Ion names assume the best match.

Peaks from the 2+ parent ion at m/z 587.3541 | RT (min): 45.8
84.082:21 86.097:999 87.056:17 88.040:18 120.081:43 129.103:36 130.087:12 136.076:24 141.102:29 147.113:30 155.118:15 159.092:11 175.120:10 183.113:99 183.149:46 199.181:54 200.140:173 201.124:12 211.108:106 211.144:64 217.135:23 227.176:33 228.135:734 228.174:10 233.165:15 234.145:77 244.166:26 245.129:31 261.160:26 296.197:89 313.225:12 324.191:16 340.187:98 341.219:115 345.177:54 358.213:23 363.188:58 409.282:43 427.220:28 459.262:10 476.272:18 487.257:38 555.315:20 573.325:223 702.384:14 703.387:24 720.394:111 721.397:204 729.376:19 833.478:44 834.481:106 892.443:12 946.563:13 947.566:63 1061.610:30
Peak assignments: 147.11 y1, 234.15 y2, 363.19 y3, 476.27 y4, 573.33 y5, 720.39 y6, 833.48 y7, 946.56 y8, 228.14 b2, 341.22 b3, 129.10 y1-H2O, 130.09 y1-NH3, 345.18 y3-H2O, 555.32 y5-H2O, 702.38 y6-H2O, 211.11 b2-NH3, 324.19 b3-NH3, 200.14 a2, 313.23 a3, 183.15 internal PL-CO, 199.18 internal II-CO, 211.14 internal PL, 217.14 internal FP-CO, 227.18 internal II, 233.17 internal IF-CO, 245.13 internal FP, 261.16 internal IF, 340.19 internal PLE, 358.21 internal IFP, 427.22 internal PLES, 487.26 internal FPLE, 84.08 imm. K-NH3, 86.10 imm. L/I, 87.06 imm. N, 120.08 imm. F
Proposed peptide: INIIFPLESK
Probability: 99%
Formula: C56H92N12O15
Calculated mass: 1172.6805 Da
Precursor mass error: +11.2 ppm
Bond coverage: 8 of 9
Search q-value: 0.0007
Residues whose order the peaks leave open: I1-N2

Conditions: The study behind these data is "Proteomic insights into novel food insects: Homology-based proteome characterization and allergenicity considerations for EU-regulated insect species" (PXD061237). Dried whole insects milled to powder; heterogeneous phase digestion with trypsin after TCEP reduction and IAA alkylation; nano-HPLC C18 (short 12 min or long 92 min gradient), Q Exactive DDA top 10. Digest: trypsin. The spectra were recorded on Q Exactive HF.